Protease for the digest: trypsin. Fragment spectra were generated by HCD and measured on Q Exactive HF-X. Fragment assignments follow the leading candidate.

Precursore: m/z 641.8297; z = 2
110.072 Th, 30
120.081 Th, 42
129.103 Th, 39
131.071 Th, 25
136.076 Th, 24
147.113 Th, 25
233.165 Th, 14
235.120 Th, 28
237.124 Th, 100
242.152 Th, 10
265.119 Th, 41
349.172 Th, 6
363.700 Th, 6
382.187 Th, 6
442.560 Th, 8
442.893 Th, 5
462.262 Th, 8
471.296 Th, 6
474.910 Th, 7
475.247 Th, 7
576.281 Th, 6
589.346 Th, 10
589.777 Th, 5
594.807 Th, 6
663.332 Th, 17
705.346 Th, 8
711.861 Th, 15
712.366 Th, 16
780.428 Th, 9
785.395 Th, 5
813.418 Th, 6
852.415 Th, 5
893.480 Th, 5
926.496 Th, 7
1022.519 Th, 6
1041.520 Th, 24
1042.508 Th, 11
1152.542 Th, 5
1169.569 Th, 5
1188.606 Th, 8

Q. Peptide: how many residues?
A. 11 residues.

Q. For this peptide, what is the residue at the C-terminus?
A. Residue: lysine (K).

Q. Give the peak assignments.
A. 147.11 -> y(1)+, 349.17 -> y(3)+, 462.26 -> y(4)+, 926.50 -> y(8)+, 1041.52 -> y(9)+, 1169.57 -> y(10)+, 242.15 -> b(2)+, 129.10 -> y(1)-H2O+, 1152.54 -> y(10)-NH3+, 576.28 -> y(10)-H2O++, 136.08 -> Y immonium

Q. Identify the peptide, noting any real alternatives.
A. IQDSYTILSDK (confidence 99%)

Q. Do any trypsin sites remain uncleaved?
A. Missed sites: 0.

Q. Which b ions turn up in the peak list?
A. b2.

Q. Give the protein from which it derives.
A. DNA-binding chaperone, putative (PF3D7_1216900, Q8I5N9), residues 278 to 288.

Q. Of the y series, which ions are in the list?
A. y1, y3, y4, y8, y9 and y10.